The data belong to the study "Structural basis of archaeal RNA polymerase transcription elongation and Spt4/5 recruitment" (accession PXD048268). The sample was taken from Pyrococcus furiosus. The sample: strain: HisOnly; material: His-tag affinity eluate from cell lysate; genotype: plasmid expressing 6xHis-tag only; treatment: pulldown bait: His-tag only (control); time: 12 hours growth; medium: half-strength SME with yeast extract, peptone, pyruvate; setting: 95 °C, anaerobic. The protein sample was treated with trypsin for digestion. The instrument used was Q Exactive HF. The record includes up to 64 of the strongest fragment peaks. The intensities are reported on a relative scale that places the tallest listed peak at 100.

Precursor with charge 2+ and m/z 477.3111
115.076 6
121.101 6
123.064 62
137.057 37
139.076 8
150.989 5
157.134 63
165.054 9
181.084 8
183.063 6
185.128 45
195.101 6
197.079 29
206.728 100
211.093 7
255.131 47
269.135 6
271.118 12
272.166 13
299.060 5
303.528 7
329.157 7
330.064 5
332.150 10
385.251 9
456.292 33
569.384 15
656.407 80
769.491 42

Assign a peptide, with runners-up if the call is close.
1) AIISLALPR - almost certain

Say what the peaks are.
157.134,a2+
185.128,b2+
456.292,y4+
656.407,y6+
769.491,y7+

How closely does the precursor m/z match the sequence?
The calculated value is m/z 477.3108, and the resulting error is +0.7 ppm.

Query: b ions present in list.
b2.

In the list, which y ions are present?
y4, y6 and y7.